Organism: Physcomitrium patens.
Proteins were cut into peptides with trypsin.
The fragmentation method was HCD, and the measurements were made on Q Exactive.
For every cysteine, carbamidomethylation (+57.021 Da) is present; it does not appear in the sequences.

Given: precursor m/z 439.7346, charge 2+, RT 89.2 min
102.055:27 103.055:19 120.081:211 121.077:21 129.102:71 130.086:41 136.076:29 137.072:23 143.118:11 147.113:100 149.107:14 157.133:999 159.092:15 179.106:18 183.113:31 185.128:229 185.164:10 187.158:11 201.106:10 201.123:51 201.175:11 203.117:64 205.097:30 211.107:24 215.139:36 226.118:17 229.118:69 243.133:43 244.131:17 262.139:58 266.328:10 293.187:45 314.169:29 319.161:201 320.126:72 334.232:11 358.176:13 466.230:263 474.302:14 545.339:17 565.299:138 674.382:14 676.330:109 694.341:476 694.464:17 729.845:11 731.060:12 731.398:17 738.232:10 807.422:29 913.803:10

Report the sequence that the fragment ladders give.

Charge 2+ and m/z 439.7346 put the neutral mass of the precursor at 877.455 Da.

From a start of water plus a proton (19.018), the y ions read from the C-terminal end:
y1 147.113: +128.095 = K
y2 262.139: +115.026 = D
y3 319.161: +57.022 = G
y4 466.230: +147.069 = F
y5 565.299: +99.069 = V
y6 694.341: +129.042 = E
y7 807.422: +113.081 = L/I
From the last y ion to the intact peptide (MH+): 71.04 = A

Start at 1.007 (a proton) and follow the b series from the N-terminus:
b2 185.128: +184.121 = a mass that would fit A + L/I
b3 314.169: +129.041 = E

The spectrum matches AIEVFGDK, whose calculated mass is 877.455 Da. The mass differences alone cannot distinguish L from I.

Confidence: secure, 99%
Ion assignments: 102.055: imm(E) | 120.081: imm(F) | 129.102: y(1)-18 | 130.086: y(1)-17 | 147.113: y(1) | 157.133: a(2) | 185.128: b(2) | 201.123: int. EV-28 | 205.097: int. FG | 211.107: int. EV-18 | 215.139: int. IE-28 | 229.118: int. EV | 243.133: int. IE | 244.131: y(2)-18 | 262.139: y(2) | 314.169: b(3) | 319.161: y(3) | 320.126: int. FGD | 466.230: y(4) | 565.299: y(5) | 676.330: y(6)-18 | 694.341: y(6) | 807.422: y(7)